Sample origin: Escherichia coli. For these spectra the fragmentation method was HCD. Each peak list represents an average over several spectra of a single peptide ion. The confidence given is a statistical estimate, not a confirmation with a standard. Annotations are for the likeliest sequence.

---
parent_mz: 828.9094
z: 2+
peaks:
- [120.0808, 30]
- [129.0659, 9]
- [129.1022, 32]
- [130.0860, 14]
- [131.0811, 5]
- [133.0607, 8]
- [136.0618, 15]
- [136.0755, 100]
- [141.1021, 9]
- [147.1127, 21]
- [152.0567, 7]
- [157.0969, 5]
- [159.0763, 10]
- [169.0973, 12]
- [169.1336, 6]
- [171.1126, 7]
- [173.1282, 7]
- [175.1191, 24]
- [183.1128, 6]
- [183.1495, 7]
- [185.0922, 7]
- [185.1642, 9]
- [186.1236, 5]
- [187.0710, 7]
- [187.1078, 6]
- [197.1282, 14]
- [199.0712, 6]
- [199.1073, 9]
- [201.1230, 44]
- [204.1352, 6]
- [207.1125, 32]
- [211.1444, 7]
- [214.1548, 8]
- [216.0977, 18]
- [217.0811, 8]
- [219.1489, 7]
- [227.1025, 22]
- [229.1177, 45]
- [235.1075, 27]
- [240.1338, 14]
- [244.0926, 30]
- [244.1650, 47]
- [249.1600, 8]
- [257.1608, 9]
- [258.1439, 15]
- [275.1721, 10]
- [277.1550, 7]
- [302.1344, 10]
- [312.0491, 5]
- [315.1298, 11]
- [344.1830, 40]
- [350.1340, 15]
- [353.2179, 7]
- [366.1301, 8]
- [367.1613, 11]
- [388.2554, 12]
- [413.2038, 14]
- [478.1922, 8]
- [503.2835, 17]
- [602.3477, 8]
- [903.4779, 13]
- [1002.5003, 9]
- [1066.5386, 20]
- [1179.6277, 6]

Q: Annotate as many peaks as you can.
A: y1 +K = 147.11 | y2 +Q = 275.17 | y3 +L = 388.26 | y4 +D = 503.28 | y5 +V = 602.35 | y8 +SDV = 903.48 | y9 +Y = 1066.54 | y10 +L = 1179.63 | b2 +YA = 235.11 | b3 +D = 350.13 | b4 +Q = 478.19 | y1-H2O = 129.10 | y1-NH3 = 130.09 | y2-H2O = 257.16 | y2-NH3 = 258.14 | a2 = 207.11 | int SDV = 302.13 | int ADQ = 315.13 | int YSD = 366.13 | imm(Y) = 136.08

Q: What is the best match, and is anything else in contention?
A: YADQLYSDVVDLQK, probability 99%

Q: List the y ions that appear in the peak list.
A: y1, y2, y3, y4, y5, y8, y9 and y10.

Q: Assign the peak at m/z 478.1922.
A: That peak, m/z 478.1922, is b4: the first 4 residues (YADQ), charge 1+.

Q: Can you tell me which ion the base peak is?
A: The peak at m/z 136.0755 is the ion imm(Y), which here means the immonium ion of tyrosine.